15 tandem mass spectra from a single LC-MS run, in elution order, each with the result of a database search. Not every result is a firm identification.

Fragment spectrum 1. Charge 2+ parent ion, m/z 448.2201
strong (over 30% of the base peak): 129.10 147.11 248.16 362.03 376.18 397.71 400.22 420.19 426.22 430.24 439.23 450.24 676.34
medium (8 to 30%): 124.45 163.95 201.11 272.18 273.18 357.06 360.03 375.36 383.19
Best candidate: unidentified

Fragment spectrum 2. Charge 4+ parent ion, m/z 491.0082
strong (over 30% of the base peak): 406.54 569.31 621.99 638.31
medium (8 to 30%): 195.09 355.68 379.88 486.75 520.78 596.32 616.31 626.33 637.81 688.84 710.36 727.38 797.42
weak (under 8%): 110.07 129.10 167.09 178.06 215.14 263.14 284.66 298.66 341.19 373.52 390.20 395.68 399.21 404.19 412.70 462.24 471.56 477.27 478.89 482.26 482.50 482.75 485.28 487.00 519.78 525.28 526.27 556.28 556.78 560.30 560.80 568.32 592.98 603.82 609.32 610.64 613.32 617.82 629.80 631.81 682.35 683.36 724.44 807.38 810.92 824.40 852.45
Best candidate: no confident match

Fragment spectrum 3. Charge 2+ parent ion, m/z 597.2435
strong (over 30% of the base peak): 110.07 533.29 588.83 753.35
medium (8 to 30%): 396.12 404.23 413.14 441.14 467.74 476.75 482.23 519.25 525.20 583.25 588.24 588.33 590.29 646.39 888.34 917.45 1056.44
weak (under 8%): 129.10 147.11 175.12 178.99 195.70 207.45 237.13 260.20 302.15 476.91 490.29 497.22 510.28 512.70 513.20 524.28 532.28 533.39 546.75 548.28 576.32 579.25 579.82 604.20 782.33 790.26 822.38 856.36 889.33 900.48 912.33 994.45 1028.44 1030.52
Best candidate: unknown

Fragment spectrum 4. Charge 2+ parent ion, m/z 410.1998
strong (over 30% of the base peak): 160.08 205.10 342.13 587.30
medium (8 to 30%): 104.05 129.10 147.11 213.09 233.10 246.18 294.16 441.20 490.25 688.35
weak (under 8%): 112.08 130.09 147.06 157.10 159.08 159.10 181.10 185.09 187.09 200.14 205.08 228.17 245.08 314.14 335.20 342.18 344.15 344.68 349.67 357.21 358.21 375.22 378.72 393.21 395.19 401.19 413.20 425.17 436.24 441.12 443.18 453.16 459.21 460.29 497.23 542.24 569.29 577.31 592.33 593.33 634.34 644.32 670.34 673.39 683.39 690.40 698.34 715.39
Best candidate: MTPDEVK (good, 95%)
Chemical formula: C34H58N8O13S
Precursor mass error: +0.8 ppm
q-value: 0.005
Order taken from the database: none
Ions assigned: 104.05 (Imm-M) | 129.10 (y_1-H2O) | 130.09 (y_1-NH3) | 147.11 (y_1) | 185.09 (PD-CO internal) | 205.10 (a_2) | 213.09 (PD internal) | 228.17 (y_2-H2O) | 233.10 (b_2) | 245.08 (DE internal) | 246.18 (y_2) | 294.16 (y_5(2+)) | 314.14 (TPD internal) | 342.13 (PDE internal) | 344.15 (DEV internal) | 344.68 (y_6(2+)) | 357.21 (y_3-H2O) | 375.22 (y_3) | 401.19 (p-H2O(2+)) | 441.20 (PDEV internal) | 443.18 (TPDE internal) | 490.25 (y_4) | 569.29 (y_5-H2O) | 587.30 (y_5) | 670.34 (y_6-H2O) | 688.35 (y_6)

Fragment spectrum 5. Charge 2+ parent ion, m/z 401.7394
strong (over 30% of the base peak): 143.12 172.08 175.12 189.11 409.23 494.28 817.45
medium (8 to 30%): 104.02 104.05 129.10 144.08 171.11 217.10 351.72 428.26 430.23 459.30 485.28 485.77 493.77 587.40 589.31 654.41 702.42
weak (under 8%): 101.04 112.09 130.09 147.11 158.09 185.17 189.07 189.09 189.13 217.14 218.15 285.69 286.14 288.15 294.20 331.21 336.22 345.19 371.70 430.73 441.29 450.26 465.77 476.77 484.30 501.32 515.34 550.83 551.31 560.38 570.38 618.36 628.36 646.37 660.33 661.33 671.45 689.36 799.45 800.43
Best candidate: MGIAVRR (tentative, 60%); or another sequence or form (tentative, 40%)
Ions assigned: 104.05 (Imm-M) | 112.09 (Imm-R-NH3) | 158.09 (y_1-NH3) | 175.12 (y_1) | 189.07 (b_2) | 336.22 (y_6(2+)) | 484.30 (y_4-NH3) | 501.32 (y_4) | 628.36 (b_6) | 654.41 (y_6-NH3)

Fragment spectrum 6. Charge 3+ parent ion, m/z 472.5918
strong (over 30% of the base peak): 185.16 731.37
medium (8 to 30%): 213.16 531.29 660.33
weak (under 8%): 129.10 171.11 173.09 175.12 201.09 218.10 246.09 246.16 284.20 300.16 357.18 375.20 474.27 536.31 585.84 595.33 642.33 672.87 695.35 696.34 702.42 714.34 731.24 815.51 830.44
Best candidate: no confident match
Part of the spectrum fits: LVAEGVEAR (2+), giving 175.12 (y_1) | 213.16 (b_2) | 246.16 (y_2) | 284.20 (b_3) | 375.20 (y_3) | 474.27 (y_4) | 531.29 (y_5) | 660.33 (y_6) | 731.37 (y_7) | 830.44 (y_8)

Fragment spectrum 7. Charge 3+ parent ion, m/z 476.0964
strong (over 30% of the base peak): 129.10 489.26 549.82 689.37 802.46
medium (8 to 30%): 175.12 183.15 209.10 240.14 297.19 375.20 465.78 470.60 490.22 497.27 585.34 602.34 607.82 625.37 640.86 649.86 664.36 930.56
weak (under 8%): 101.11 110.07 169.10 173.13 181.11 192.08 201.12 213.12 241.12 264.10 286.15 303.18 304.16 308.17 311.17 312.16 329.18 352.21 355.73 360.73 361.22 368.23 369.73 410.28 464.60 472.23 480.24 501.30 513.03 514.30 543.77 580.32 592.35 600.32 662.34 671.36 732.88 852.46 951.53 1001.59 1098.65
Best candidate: no peptide assigned
Part of the spectrum fits: KEAPAKLSLWQR (3+), giving 175.12 (y_1) | 303.18 (y_2) | 329.18 (b_3) | 489.26 (y_3) | 497.27 (b_5) | 602.34 (y_4) | 625.37 (b_6) | 689.37 (y_5) | 802.46 (y_6) | 1001.59 (y_8)

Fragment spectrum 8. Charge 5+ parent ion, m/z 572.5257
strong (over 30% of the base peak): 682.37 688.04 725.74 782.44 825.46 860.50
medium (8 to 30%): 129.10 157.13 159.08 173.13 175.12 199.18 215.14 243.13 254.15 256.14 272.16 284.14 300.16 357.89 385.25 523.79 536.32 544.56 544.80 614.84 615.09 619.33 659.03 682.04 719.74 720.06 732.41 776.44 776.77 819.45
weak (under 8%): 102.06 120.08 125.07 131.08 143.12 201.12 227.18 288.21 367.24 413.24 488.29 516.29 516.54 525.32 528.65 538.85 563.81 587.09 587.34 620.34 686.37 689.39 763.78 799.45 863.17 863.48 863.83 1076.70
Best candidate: none found

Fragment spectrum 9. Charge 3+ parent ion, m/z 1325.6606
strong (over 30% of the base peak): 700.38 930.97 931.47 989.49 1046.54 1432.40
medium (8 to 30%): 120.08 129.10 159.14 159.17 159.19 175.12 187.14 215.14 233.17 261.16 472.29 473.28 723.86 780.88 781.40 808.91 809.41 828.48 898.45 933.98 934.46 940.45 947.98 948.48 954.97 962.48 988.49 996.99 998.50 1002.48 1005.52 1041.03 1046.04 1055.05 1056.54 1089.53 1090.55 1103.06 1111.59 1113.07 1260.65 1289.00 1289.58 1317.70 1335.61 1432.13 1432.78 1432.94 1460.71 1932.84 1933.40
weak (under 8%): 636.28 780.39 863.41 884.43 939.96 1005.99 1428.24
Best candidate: not identified

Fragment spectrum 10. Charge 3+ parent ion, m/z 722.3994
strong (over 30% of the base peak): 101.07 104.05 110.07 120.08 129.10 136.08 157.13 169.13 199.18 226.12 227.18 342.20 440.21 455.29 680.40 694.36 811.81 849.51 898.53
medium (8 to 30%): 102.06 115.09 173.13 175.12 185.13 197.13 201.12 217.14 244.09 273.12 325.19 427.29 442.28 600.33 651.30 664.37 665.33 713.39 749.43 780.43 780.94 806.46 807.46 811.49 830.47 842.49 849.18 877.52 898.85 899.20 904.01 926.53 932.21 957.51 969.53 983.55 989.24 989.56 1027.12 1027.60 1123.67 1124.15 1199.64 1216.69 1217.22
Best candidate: unidentified

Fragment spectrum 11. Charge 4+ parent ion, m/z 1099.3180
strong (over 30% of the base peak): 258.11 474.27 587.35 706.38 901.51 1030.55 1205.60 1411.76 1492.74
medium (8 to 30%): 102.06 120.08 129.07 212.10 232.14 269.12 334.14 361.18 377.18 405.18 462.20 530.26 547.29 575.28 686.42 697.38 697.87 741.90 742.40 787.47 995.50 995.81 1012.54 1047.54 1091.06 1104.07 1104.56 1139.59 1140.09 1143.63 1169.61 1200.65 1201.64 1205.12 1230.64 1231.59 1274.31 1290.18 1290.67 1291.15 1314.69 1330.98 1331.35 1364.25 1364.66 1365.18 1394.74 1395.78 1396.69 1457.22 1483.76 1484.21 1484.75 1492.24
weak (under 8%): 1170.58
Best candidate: no peptide assigned

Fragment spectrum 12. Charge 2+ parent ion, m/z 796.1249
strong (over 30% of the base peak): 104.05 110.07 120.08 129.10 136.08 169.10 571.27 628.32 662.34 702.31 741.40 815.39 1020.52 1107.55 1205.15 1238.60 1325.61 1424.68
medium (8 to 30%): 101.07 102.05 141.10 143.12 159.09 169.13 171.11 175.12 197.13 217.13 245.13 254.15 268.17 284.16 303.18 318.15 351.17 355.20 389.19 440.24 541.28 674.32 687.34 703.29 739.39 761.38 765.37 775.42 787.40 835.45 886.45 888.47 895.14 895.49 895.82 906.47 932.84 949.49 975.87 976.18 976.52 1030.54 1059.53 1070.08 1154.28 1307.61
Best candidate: no confident match
Part of the spectrum fits: APVSMSNMLGMWLR (2+), giving 169.10 (b_2) | 175.12 (y_1) | 268.17 (b_3) | 355.20 (b_4) | 662.34 (y_5) | 775.42 (y_6) | 906.47 (y_7) | 1020.52 (y_8) | 1107.55 (y_9) | 1325.61 (y_11) | 1424.68 (y_12)

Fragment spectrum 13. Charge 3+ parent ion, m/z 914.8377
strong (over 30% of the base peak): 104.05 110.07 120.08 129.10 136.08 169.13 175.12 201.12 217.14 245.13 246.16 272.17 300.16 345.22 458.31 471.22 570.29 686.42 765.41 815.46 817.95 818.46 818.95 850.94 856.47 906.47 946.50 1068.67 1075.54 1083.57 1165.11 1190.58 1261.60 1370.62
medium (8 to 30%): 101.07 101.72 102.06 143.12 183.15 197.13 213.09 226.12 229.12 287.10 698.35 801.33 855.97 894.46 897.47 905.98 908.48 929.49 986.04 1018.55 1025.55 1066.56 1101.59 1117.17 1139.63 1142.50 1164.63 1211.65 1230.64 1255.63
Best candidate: unassigned

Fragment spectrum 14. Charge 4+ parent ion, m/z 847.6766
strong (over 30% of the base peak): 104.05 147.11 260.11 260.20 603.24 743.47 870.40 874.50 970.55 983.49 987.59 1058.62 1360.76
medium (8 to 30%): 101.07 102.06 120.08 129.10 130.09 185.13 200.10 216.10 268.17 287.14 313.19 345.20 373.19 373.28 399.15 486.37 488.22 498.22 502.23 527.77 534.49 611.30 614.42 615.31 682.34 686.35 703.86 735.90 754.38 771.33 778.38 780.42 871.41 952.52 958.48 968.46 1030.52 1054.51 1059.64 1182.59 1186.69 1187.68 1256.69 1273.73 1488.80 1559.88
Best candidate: unknown
Part of the spectrum fits: AGMLDDPAVLAQSSQALMEQLLLK (3+), giving 147.11 (y_1) | 260.11 (b_3) | 260.20 (y_2) | 373.19 (b_4) | 373.28 (y_3) | 486.37 (y_4) | 488.22 (b_5) | 603.24 (b_6) | 614.42 (y_5) | 743.47 (y_6) | 870.40 (b_9) | 874.50 (y_7) | 983.49 (b_10) | 987.59 (y_8) | 1058.62 (y_9) | 1186.69 (y_10) | 1360.76 (y_12) | 1488.80 (y_13)

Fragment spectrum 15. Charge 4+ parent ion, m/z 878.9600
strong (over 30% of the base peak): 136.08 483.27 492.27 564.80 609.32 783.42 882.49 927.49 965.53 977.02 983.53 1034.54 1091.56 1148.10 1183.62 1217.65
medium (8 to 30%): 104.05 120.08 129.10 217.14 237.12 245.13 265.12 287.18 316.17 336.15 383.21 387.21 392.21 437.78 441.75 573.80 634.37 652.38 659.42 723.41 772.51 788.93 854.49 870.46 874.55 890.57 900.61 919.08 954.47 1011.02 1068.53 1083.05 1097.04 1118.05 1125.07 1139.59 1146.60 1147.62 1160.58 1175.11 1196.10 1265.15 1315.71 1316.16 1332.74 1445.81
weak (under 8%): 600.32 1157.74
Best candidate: no confident match
Part of the spectrum fits: RPLSPTMVTYALNDVNYMLDMADKLTAALRK (4+), giving 652.38 (b_6) | 659.42 (y_6) | 783.42 (b_7) | 882.49 (b_8) | 983.53 (b_9) | 1146.60 (b_10) | 1332.74 (y_12) | 1445.81 (y_13)

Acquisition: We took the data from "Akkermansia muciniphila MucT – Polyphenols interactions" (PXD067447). The sample analysed here came from Akkermansia muciniphila ATCC BAA-835. Experimental condition: strain: MucT (ATCC BAA-835); material: cells; medium: basal medium; treatment: vehicle control; time: 12 h. The peptides result from digestion with trypsin. How were the spectra acquired? On Orbitrap Exploris 480, using HCD.